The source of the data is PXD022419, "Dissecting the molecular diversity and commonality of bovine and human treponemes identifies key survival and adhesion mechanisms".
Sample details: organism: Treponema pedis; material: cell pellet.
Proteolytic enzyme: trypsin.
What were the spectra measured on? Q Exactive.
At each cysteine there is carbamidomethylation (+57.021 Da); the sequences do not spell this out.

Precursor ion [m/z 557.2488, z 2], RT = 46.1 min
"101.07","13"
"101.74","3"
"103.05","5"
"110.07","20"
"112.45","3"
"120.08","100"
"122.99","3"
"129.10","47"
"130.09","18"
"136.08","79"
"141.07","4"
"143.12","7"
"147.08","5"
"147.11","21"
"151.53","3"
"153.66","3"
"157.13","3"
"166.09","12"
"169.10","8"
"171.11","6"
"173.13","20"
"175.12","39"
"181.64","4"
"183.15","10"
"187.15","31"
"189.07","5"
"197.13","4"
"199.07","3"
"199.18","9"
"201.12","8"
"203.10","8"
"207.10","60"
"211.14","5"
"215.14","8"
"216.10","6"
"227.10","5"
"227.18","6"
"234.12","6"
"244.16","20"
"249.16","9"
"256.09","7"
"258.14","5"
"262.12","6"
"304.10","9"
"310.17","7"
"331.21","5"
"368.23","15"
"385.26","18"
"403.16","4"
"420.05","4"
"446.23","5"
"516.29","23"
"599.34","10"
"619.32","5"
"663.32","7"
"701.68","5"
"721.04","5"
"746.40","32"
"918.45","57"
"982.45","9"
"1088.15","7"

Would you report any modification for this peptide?
Yes: oxidation on M5.

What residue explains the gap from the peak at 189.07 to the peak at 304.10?
The residue matching the gap of 115.03 is aspartate (D), residue mass 115.03.

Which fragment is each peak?
y1 175.12, y3 385.26, y4 516.29, y5 663.32, y8 982.45, b2 189.07, b3 304.10, y3-NH3 368.23, y5-CH4SO 599.34, y6-CH4SO 746.40, y8-CH4SO 918.45, imm(F) 120.08

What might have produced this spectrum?
MGDFM[+15.9949]MPIR - 0.98

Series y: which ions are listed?
y1, y3, y4, y5 and y8.

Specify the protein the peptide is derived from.
Glutamate--tRNA ligase (gltX, S5ZYS3, Treponema pedis), residues 462 to 470.